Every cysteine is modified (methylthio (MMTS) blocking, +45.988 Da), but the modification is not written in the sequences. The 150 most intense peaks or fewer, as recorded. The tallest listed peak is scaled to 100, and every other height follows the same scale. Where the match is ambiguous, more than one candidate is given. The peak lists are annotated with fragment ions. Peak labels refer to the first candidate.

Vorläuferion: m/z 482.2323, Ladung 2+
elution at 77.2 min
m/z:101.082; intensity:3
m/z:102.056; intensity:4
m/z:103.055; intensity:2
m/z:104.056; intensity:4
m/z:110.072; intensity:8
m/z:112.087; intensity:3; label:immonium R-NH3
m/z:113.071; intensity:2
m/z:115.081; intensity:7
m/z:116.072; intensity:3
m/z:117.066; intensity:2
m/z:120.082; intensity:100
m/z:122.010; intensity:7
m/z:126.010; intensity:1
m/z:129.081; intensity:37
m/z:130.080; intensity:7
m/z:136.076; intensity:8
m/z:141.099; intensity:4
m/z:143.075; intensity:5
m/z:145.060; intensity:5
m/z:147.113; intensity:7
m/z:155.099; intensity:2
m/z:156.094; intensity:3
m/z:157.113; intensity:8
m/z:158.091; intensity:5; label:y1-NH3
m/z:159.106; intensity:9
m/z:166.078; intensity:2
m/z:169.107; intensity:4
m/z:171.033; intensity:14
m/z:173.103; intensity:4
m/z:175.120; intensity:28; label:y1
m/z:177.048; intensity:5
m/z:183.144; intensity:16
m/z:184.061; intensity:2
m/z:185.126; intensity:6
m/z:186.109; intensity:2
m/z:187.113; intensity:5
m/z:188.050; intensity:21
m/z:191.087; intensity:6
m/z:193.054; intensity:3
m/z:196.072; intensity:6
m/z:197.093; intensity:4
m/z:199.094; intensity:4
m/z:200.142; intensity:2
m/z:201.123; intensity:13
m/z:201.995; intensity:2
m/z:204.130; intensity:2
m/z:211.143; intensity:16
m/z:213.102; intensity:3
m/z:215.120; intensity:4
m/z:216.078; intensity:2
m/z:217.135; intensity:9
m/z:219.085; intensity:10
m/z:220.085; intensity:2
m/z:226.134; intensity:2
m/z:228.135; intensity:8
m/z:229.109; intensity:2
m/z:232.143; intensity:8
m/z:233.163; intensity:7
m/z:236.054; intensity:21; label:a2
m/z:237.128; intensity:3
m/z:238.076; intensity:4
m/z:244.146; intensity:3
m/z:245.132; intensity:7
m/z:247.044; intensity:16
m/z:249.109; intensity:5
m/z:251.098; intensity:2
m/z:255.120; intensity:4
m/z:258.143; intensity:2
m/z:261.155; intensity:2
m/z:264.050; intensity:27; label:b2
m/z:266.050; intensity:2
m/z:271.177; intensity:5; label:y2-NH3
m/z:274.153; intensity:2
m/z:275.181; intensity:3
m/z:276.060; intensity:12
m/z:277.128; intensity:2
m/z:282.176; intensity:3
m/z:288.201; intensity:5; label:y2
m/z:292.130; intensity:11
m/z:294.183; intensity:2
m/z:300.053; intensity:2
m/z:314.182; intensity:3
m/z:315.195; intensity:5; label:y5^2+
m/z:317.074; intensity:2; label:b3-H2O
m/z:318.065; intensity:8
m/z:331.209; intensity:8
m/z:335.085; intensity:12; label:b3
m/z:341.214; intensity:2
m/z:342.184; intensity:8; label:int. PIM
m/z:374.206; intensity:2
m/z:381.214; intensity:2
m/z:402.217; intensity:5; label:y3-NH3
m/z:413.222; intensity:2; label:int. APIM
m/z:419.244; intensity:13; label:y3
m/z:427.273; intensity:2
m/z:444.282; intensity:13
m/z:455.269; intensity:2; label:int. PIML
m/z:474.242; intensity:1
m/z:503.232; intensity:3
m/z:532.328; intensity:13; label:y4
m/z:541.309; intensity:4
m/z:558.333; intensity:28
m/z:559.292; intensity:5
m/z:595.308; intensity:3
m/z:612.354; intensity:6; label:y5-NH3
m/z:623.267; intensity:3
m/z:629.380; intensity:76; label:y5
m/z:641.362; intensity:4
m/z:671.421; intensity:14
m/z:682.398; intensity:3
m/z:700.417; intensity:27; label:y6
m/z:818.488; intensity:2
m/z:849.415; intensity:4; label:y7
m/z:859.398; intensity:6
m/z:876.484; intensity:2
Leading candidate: NCAPIMLR - 50%; NCAPLMLR - 50%
Leucine and isoleucine cannot be told apart here.
Likely co-fragmented peptide: SGFINLVGR/2 at m/z 481.77, with 145.06 b2, 292.13 b3, 331.21 y3, 558.33 y5, 671.42 y6, 818.49 y7

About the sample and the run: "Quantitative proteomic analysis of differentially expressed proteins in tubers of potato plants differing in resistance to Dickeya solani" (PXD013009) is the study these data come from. The sample was sourced from Solanum tuberosum. Conditions of this sample: material: tuber tissue. Enzyme: trypsin. Source instrument: Q Exactive.